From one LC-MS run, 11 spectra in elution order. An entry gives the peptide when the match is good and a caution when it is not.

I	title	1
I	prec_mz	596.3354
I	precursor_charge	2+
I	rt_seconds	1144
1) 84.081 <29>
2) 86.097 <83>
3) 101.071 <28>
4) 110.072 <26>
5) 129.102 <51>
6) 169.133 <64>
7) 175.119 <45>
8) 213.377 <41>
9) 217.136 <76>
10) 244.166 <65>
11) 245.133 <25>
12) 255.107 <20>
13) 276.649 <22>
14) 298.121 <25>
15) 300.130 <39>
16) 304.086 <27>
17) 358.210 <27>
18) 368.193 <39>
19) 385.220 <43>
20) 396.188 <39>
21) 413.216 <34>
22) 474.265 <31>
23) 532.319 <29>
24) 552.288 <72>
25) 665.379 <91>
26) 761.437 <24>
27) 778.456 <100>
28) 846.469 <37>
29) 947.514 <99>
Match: AGGNIIIHGNPK via the M+1 peak
Confidence in the match: 99%
Share of listed intensity explained: 66%
Ion assignments: 84.081 = K-NH3 immonium, 86.097 = L/I immonium, 101.071 = a2, 110.072 = H immonium, 129.102 = y1-H2O, 244.166 = y2, 300.130 = b4, 358.210 = y3, 385.220 = a5, 396.188 = b5-NH3, 413.216 = b5, 474.265 = b10^2+, 552.288 = y5, 665.379 = y6, 761.437 = y7-NH3, 778.456 = y7, 947.514 = b10

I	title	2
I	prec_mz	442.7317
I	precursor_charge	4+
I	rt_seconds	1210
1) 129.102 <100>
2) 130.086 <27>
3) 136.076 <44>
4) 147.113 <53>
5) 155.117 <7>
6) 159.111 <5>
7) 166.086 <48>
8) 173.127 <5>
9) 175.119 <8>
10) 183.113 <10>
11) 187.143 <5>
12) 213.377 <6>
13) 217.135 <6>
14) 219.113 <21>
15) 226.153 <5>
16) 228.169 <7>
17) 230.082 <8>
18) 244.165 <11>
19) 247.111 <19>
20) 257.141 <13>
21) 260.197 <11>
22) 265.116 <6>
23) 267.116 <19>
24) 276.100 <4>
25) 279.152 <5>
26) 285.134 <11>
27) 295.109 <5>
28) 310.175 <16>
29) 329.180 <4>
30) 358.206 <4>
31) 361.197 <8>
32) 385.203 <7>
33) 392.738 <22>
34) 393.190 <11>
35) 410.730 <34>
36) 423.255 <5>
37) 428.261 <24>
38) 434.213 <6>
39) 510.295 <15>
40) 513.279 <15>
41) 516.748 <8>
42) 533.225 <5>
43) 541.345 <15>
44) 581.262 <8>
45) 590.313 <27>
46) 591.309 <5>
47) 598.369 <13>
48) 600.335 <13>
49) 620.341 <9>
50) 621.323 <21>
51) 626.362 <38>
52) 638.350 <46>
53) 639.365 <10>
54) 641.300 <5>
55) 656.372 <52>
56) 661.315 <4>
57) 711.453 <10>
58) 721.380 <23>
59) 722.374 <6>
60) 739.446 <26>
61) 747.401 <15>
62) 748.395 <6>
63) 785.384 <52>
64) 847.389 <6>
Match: EKSFTKHSEGVNYLK via the M+1 peak
Confidence in the match: 35%
Ion assignments: 129.102 = y1-H2O, 130.086 = y1-NH3, 136.076 = Y immonium, 147.113 = y1, 260.197 = y2, 310.175 = y5-NH3^2+, 361.197 = b6^2+, 423.255 = y3, 638.350 = y11^2+, 721.380 = b6

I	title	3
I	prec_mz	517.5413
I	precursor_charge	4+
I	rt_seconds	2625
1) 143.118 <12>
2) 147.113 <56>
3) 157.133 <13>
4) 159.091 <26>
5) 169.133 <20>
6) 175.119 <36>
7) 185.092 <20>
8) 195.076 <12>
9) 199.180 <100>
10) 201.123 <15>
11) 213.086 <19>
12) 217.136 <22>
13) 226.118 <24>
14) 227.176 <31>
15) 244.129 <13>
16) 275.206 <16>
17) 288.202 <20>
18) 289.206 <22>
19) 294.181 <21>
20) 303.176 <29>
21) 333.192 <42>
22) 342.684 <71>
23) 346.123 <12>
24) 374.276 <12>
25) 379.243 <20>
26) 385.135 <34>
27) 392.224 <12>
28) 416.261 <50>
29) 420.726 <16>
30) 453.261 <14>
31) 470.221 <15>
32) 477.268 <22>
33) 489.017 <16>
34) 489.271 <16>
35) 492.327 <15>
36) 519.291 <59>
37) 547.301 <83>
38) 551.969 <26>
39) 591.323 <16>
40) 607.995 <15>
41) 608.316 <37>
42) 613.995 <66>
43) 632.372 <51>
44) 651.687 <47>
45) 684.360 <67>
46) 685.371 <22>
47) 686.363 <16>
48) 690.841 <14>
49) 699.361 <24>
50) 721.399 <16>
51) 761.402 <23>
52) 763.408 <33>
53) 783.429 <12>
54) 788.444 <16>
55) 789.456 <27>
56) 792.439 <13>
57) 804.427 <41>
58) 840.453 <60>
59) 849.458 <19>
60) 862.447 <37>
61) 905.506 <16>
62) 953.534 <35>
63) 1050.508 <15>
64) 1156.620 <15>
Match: ILADKKTDEVLGVHMIGAR via the M+1 peak
Confidence in the match: 99%
Share of listed intensity explained: 50%
Source protein: Dihydrolipoyl dehydrogenase (lpdA, A0A223VB48)
Ion assignments: 175.119 = y1, 199.180 = a2, 227.176 = b2, 244.129 = internal-DK, 303.176 = y3, 342.684 = y6^2+, 346.123 = internal-TDE, 392.224 = y7^2+, 416.261 = y4, 420.726 = y8^2+, 477.268 = y9^2+, 489.017 = y18^4+, 489.271 = y18^4+ iso1, 547.301 = y5, 551.969 = y15^3+, 591.323 = y11^2+, 613.995 = y17^3+, 651.687 = y18^3+, 684.360 = y6, 690.841 = y13-NH3^2+, 699.361 = y13^2+, 763.408 = y14^2+, 783.429 = y7, 840.453 = y8, 953.534 = y9

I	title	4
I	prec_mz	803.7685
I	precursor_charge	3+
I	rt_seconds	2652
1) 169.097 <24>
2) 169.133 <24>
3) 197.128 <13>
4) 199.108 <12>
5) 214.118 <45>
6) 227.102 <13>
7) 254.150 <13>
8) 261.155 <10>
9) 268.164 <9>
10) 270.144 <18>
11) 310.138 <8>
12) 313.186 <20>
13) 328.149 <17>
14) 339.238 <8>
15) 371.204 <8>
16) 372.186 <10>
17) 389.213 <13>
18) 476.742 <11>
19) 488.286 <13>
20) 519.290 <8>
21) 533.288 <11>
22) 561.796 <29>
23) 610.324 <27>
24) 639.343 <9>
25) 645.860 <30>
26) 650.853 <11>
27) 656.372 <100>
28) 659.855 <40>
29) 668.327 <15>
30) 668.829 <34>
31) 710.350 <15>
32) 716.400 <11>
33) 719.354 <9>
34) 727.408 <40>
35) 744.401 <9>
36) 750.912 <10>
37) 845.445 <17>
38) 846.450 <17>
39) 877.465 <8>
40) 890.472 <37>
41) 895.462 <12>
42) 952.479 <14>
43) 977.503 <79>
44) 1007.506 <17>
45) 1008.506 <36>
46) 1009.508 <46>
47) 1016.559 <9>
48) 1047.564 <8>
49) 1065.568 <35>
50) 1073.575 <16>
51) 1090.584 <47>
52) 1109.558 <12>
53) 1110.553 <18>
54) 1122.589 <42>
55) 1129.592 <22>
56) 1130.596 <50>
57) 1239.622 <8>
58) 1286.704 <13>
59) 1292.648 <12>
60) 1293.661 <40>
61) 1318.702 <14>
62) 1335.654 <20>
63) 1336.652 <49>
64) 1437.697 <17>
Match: KTQGHTEIGLGPVISYAPAVQNK via the M+1 peak
Confidence in the match: 99%
Share of listed intensity explained: 52%
Ion assignments: 169.097 = internal-AP, 169.133 = internal-PV-CO, 197.128 = internal-PV, 254.150 = internal-GPV, 261.155 = y2, 268.164 = internal-LGP, 371.204 = y3-H2O, 372.186 = y3-NH3, 389.213 = y3, 476.742 = b9^2+, 488.286 = y4, 533.288 = b10^2+, 561.796 = b11^2+, 610.324 = b12^2+, 639.343 = y6-NH3, 650.853 = b13-H2O^2+, 656.372 = y6, 659.855 = b13^2+, 716.400 = b14^2+, 727.408 = y7, 750.912 = b15-H2O^2+, 890.472 = y8, 895.462 = b8, 952.479 = b9, 977.503 = y9, 1047.564 = b10-H2O, 1065.568 = b10, 1090.584 = y10, 1122.589 = b11, 1286.704 = y12, 1318.702 = b13

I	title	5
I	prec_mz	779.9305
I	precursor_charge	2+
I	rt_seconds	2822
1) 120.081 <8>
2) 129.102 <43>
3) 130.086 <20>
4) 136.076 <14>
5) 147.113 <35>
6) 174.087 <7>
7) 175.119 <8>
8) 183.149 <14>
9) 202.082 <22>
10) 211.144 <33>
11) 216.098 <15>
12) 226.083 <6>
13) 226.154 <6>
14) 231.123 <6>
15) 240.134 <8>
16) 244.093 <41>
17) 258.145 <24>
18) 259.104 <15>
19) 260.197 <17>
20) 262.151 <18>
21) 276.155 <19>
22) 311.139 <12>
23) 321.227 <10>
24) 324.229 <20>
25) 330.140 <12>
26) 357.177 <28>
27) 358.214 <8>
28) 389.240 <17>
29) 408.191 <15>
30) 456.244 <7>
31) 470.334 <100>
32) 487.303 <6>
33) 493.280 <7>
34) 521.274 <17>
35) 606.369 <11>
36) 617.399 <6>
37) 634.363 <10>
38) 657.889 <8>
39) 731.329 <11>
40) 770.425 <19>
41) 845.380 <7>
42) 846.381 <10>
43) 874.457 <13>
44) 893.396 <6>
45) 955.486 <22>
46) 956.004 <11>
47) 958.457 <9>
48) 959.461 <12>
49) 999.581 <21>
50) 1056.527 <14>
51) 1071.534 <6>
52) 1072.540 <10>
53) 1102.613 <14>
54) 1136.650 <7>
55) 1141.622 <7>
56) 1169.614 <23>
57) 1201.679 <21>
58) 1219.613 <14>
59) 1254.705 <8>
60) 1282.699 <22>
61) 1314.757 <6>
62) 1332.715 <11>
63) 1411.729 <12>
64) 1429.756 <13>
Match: NEIVLDRDTILEK via the M+1 peak
Confidence in the match: 99%
Share of listed intensity explained: 43%
Source protein: DNA-directed RNA polymerase subunit beta (rpoB, A0ABY0U2M5)
Ion assignments: 129.102 = y1-H2O, 130.086 = y1-NH3, 147.113 = y1, 216.098 = a2, 226.083 = b2-H2O, 244.093 = b2, 258.145 = y2-H2O, 276.155 = y2, 357.177 = b3, 389.240 = y3, 456.244 = b4, 657.889 = y11^2+, 770.425 = parent-H2O^2+, 955.486 = b8, 1056.527 = b9, 1102.613 = y9, 1141.622 = a10, 1169.614 = b10, 1201.679 = y10, 1254.705 = a11, 1282.699 = b11, 1314.757 = y11, 1411.729 = b12

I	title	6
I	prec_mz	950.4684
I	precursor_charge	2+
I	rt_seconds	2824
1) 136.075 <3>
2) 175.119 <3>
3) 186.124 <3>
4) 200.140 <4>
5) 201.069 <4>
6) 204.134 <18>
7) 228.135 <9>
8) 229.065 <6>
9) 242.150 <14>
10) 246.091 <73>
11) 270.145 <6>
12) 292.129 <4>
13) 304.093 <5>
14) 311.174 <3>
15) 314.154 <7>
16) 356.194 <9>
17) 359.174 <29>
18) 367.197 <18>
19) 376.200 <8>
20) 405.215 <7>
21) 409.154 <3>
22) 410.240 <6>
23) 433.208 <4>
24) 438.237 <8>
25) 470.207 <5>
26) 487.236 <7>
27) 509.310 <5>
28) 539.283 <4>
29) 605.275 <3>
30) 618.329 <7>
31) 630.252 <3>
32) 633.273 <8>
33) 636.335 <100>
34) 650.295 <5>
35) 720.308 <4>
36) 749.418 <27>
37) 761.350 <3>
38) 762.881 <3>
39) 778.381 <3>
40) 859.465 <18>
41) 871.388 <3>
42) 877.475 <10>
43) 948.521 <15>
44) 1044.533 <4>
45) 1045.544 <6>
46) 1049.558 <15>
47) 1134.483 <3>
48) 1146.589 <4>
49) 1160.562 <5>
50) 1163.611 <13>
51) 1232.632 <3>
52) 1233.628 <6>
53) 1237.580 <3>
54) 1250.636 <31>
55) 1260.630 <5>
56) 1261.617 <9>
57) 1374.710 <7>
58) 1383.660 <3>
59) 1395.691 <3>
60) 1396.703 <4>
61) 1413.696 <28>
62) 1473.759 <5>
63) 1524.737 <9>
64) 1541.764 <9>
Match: MNIQYSNTAQLPTAYGK
Confidence in the match: 99%
Share of listed intensity explained: 85%
Cleavage: one end was not made by the enzyme
Ion assignments: 136.075 = Y immonium, 186.124 = y2-H2O, 200.140 = internal-NI-CO, 204.134 = y2, 228.135 = internal-NI, 229.065 = b2-NH3, 242.150 = internal-IQ, 246.091 = b2, 270.145 = internal-PTA, 292.129 = internal-QY, 356.194 = internal-NIQ, 359.174 = b3, 367.197 = y3, 405.215 = internal-IQY, 410.240 = internal-AQLP, 433.208 = internal-PTAY, 438.237 = y4, 470.207 = b4-NH3, 487.236 = b4, 539.283 = y5, 618.329 = y6-H2O, 633.273 = b5-NH3, 636.335 = y6, 650.295 = b5, 720.308 = b6-NH3, 749.418 = y7, 762.881 = y14-NH3^2+, 859.465 = y8-H2O, 877.475 = y8, 948.521 = y9, 1049.558 = y10, 1134.483 = b10-NH3, 1146.589 = y11-NH3, 1163.611 = y11, 1232.632 = y12-H2O, 1233.628 = y12-NH3, 1250.636 = y12, 1395.691 = y13-H2O, 1396.703 = y13-H2O iso1, 1413.696 = y13, 1524.737 = y14-NH3, 1541.764 = y14

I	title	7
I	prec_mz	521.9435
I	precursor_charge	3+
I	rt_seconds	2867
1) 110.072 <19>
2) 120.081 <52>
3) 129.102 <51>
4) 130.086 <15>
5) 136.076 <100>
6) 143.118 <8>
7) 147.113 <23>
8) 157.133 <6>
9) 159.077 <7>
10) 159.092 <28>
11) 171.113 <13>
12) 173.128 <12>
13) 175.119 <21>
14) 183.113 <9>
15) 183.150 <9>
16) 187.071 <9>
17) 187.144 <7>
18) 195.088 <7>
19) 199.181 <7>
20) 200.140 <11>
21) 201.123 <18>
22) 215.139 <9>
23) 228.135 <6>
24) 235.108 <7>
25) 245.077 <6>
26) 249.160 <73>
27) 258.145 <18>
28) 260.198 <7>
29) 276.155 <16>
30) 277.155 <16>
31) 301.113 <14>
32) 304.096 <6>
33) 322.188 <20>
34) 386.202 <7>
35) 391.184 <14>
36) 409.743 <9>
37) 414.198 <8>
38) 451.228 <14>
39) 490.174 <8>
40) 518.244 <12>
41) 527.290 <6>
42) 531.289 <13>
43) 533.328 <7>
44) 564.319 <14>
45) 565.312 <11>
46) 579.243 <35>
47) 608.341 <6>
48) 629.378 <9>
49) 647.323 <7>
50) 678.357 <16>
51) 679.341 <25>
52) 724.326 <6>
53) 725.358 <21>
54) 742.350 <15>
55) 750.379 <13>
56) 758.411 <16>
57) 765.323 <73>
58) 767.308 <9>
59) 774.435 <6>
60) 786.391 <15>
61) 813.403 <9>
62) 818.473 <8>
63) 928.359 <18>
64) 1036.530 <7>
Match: LREAGMQVFGIGER via the M+1 peak
Confidence in the match: 80%
Ion assignments: 120.081 = F immonium, 175.119 = y1, 527.290 = b5, 531.289 = y5, 647.323 = y12^2+, 678.357 = y6, 725.358 = y13^2+, 786.391 = b7, 1036.530 = y9

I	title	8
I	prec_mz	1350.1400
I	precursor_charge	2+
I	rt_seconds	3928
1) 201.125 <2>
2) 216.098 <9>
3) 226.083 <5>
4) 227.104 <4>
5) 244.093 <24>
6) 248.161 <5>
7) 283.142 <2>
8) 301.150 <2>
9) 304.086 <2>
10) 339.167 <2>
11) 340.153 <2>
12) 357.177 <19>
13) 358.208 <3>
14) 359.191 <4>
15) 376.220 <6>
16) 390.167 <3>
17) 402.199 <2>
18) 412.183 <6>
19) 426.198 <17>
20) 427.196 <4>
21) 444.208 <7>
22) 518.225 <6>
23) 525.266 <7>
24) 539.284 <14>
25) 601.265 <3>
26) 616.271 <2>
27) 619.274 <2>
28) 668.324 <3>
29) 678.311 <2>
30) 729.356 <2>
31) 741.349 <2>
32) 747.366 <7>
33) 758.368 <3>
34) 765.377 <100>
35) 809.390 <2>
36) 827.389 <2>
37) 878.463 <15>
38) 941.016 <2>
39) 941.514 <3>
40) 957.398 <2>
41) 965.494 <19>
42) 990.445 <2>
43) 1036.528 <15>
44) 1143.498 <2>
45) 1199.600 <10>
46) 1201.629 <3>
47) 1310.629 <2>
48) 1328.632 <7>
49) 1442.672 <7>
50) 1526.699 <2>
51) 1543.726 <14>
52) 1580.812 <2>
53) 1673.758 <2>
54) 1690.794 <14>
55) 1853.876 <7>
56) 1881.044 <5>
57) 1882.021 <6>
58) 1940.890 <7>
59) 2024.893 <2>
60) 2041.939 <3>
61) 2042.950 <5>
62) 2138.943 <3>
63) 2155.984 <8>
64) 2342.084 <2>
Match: NEISVNTSYFTNEYASLPEYQTK via the M+1 peak
Confidence in the match: 99%
Share of listed intensity explained: 87%
Ion assignments: 201.125 = internal-IS, 216.098 = a2, 226.083 = b2-H2O, 227.104 = internal-PE, 244.093 = b2, 248.161 = y2, 283.142 = internal-SVN-H2O, 301.150 = internal-SVN, 339.167 = b3-H2O, 340.153 = b3-NH3, 357.177 = b3, 358.208 = y3-H2O, 359.191 = y3-NH3, 376.220 = y3, 390.167 = internal-PEY, 402.199 = internal-SVNT, 426.198 = b4-H2O, 444.208 = b4, 518.225 = internal-PEYQ, 525.266 = b5-H2O, 539.284 = y4, 619.274 = internal-PEYQT, 668.324 = y5, 747.366 = y6-H2O, 758.368 = b7, 765.377 = y6, 827.389 = b8-H2O, 878.463 = y7, 965.494 = y8, 990.445 = b9-H2O, 1036.528 = y9, 1199.600 = y10, 1310.629 = y11-H2O, 1328.632 = y11, 1442.672 = y12, 1526.699 = y13-NH3, 1543.726 = y13, 1673.758 = y14-NH3, 1690.794 = y14, 1940.890 = y16, 2041.939 = y17, 2042.950 = y17 iso1, 2138.943 = y18-NH3, 2155.984 = y18, 2342.084 = y20

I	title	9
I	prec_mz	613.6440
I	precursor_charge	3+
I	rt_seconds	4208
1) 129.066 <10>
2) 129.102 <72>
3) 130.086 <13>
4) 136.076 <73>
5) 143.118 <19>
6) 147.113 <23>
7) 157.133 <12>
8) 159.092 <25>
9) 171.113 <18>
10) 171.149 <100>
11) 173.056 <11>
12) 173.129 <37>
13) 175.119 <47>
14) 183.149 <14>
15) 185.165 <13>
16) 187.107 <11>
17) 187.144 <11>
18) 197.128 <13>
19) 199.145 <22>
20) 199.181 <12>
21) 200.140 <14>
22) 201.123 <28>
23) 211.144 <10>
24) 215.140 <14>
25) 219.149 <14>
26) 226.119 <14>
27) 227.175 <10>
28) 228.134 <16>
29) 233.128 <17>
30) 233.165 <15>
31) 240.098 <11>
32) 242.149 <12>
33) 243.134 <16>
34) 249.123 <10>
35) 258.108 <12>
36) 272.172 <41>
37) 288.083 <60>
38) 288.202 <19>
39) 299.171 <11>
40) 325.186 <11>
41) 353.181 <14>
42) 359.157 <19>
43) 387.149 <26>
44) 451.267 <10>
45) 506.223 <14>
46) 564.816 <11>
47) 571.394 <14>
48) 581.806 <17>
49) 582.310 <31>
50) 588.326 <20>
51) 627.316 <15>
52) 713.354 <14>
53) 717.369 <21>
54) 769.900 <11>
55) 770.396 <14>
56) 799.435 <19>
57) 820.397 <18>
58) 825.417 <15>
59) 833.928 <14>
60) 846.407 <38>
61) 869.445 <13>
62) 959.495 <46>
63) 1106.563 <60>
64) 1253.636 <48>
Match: VVN(+0.98)GDVFFLEEHYLR via the M+1 peak
Confidence in the match: 90%
Share of listed intensity explained: 45%
Ion assignments: 136.076 = Y immonium, 171.149 = a2, 175.119 = y1, 199.145 = b2, 288.083 = internal-N(+0.98)GD, 288.202 = y2, 353.181 = b4-H2O, 387.149 = internal-VN(+0.98)GD, 451.267 = y3, 588.326 = y4, 627.316 = y9^2+, 717.369 = y5, 820.397 = y13^2+, 846.407 = y6, 959.495 = y7, 1106.563 = y8, 1253.636 = y9

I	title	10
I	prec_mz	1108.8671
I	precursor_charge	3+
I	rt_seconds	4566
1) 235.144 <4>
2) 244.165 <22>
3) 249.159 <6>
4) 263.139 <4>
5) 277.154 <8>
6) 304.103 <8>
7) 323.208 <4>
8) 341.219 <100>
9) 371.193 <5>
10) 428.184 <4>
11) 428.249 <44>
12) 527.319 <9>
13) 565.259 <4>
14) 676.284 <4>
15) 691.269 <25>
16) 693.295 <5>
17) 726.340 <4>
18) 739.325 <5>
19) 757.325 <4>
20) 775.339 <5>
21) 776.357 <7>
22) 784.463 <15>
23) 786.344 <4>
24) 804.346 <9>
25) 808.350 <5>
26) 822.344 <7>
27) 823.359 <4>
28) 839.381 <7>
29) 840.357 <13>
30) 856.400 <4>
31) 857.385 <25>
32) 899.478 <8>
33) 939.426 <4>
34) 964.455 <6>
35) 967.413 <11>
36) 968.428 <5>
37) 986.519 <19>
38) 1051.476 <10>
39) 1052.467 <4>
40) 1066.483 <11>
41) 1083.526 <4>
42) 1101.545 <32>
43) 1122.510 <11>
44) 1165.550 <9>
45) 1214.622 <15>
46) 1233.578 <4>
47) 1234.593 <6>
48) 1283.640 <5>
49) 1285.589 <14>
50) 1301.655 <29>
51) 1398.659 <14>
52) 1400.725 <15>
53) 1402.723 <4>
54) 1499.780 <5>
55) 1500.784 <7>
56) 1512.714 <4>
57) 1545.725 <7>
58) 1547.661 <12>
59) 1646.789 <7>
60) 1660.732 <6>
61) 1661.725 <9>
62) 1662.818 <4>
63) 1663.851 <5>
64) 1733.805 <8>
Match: LYFTSNMPGGYGGSDIYVVSLDSDGTVVSPPK via the M+2 peak
Confidence in the match: 99%
Share of listed intensity explained: 63%
Ion assignments: 235.144 = internal-YV-CO, 244.165 = y2, 249.159 = a2, 263.139 = internal-YV, 277.154 = b2, 323.208 = y3-H2O, 341.219 = y3, 428.249 = y4, 527.319 = y5, 726.340 = b6, 784.463 = y8, 839.381 = b7-H2O, 840.357 = b7-NH3, 857.385 = b7, 899.478 = y9, 986.519 = y10, 1083.526 = y11-H2O, 1101.545 = y11, 1214.622 = y12, 1283.640 = y13-H2O, 1301.655 = y13, 1400.725 = y14, 1499.780 = y15, 1500.784 = y15 iso1, 1547.661 = b15, 1660.732 = b16, 1661.725 = b16 iso1

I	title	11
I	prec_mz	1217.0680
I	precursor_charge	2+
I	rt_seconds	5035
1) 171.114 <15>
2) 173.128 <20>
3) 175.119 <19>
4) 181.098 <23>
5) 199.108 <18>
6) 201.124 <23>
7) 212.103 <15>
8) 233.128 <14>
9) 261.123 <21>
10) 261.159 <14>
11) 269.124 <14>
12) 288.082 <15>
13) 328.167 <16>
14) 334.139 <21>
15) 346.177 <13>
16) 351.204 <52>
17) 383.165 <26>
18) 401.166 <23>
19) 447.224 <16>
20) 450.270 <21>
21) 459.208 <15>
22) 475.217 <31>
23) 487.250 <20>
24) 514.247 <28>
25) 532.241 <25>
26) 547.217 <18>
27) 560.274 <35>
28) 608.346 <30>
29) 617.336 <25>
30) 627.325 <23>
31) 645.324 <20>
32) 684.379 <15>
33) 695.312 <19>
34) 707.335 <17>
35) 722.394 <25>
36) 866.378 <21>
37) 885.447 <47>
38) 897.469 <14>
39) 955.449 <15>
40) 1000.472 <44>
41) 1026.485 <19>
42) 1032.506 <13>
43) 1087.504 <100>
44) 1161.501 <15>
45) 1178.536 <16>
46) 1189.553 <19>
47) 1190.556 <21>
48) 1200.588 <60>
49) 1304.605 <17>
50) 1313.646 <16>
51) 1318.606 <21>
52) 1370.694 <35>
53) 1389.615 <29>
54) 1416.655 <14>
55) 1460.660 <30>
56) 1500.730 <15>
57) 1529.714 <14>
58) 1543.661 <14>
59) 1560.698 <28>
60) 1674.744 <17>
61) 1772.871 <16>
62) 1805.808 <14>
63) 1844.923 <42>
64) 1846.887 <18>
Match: DGDLILMDVAAEYANYSSDLTR via the M+1 peak
Confidence in the match: 99%
Share of listed intensity explained: 22%
Ion assignments: 175.119 = y1, 288.082 = b3, 401.166 = b4, 487.250 = y4-NH3, 514.247 = b5, 627.325 = b6, 695.312 = y12^2+, 955.449 = y8, 1026.485 = y9, 1189.553 = y10, 1190.556 = y10 iso1, 1318.606 = y11, 1389.615 = y12, 1460.660 = y13, 1674.744 = y15, 1805.808 = y16

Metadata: Sampled organism(s): Maribacter sp. MAR_2009_72. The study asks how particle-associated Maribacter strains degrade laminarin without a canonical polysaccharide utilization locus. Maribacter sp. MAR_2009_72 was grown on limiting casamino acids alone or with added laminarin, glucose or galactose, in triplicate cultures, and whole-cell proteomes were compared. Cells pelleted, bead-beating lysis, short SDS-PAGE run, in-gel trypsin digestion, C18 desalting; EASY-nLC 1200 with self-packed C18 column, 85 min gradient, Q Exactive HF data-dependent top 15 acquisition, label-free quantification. Recorded for this sample: strain: MAR_2009_72 (DSM 29384); material: cells; medium: HaHa_100V with 0.3 g/L casamino acids; treatment: galactose; dose: 2 g/L; time: harvest at OD600 0.25. The digestion used trypsin. Setup: Q Exactive HF, HCD.